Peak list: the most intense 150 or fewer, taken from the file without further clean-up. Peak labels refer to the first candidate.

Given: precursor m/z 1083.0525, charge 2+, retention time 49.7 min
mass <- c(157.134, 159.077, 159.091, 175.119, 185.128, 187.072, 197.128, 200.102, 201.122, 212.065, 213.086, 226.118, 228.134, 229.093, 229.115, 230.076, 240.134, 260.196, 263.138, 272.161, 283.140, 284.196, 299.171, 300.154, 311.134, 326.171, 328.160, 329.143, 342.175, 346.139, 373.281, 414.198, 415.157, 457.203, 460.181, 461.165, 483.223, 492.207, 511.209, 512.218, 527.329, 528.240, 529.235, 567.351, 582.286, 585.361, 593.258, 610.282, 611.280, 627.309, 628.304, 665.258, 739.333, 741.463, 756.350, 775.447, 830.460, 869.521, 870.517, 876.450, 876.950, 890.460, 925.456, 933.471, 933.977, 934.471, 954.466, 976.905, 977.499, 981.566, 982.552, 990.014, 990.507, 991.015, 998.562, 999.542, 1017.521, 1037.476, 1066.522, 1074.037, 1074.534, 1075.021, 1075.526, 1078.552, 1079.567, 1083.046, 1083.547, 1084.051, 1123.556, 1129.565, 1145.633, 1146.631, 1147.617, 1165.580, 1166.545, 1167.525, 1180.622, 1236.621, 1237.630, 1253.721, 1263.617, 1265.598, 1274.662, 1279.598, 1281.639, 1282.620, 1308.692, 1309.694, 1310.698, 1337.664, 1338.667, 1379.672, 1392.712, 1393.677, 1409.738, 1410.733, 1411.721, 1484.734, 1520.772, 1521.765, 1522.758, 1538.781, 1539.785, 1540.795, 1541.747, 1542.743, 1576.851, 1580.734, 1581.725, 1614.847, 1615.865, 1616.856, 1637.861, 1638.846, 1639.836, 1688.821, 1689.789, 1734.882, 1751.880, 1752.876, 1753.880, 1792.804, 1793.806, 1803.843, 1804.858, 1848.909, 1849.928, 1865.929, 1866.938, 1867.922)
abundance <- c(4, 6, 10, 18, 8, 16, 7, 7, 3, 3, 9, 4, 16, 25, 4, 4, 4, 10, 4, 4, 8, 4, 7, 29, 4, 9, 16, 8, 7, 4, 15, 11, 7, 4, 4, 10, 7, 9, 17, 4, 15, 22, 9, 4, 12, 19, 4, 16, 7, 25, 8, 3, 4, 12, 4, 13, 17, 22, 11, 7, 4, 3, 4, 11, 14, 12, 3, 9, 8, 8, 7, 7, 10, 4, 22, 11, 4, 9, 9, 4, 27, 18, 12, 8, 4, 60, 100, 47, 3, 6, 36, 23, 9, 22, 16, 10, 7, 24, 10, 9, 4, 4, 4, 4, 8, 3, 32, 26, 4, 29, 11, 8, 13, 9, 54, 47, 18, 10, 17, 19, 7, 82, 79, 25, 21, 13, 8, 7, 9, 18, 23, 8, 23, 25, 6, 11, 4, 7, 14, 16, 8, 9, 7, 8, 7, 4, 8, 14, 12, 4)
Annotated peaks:
m/z 260.196: y2 +LK
m/z 373.281: y3 +L
m/z 585.361: y5 +PD
m/z 741.463: y6 +R
m/z 869.521: y7 +Q
m/z 998.562: y8 +E
m/z 1145.633: y9 +F
m/z 1308.692: y10 +Y
m/z 1409.738: y11 +T
m/z 1538.781: y12 +E
m/z 1637.861: y13 +V
m/z 1751.880: y14 +N
m/z 876.450: y14^2
m/z 1865.929: y15 +N
m/z 933.471: y15^2
m/z 990.014: y16^2 +I
m/z 187.072: b2 +DA
m/z 300.154: b3 +I
m/z 414.198: b4 +N
m/z 528.240: b5 +N
m/z 627.309: b6 +V
m/z 756.350: b7 +E
m/z 1167.525: b10 +TYF
m/z 1580.734: b13 +EQR
m/z 1792.804: b15 +PD
m/z 567.351: y5-H2O
m/z 1392.712: y11-NH3
m/z 1520.772: y12-H2O
m/z 1521.765: y12-NH3
m/z 1734.882: y14-NH3
m/z 1848.909: y15-NH3
m/z 511.209: b5-NH3
m/z 610.282: b6-NH3
m/z 159.077: a2
m/z 272.161: a3
m/z 1074.037: parent-H2O^2
m/z 1074.534: parent-NH3^2
m/z 1083.046: parent^2
m/z 157.134: int AI-CO
m/z 185.128: int AI
m/z 213.086: int PD
m/z 228.134: int IN
m/z 229.093: int NN
m/z 299.171: int AIN
m/z 326.171: int PDL
m/z 328.160: int NNV
m/z 342.175: int INN
m/z 457.203: int NNVE
m/z 611.280: b6-NH3 iso1
m/z 870.517: y7 iso1
m/z 876.950: y14^2 iso1
m/z 933.977: y15^2 iso1
m/z 934.471: y15^2 iso2
m/z 1083.547: parent^2 iso1
m/z 1084.051: parent^2 iso2
m/z 1146.631: y9 iso1
m/z 1309.694: y10 iso1
m/z 1310.698: y10 iso2
m/z 1410.733: y11 iso1
m/z 1522.758: y12-NH3 iso1
m/z 1539.785: y12 iso1
m/z 1540.795: y12 iso2
m/z 1581.725: b13 iso1
m/z 1752.876: y14 iso1
m/z 1753.880: y14 iso2
m/z 1793.806: b15 iso1
m/z 1866.938: y15 iso1
First choice: DAINNVETYFEQRPDLLK (confidence 99%)
Precursor error: +4.8 ppm
Backbone bonds with an ion: 14 of 17
Measured neutral mass: 2164.090 Da
Order not fixed by the main ion series: D1-A2, P14-D15, L17-K18

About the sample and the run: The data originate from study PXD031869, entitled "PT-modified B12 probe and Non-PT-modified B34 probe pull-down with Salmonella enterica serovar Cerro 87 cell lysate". The material is from Salmonella enterica subsp. enterica serovar Cerro. Recorded for this sample: strain: Cerro 87; material: cell lysate pull-down; medium: LB; treatment: PT-modified DNA probe B12 pull-down. For digestion, trypsin was used. For these measurements the instrument was Q Exactive.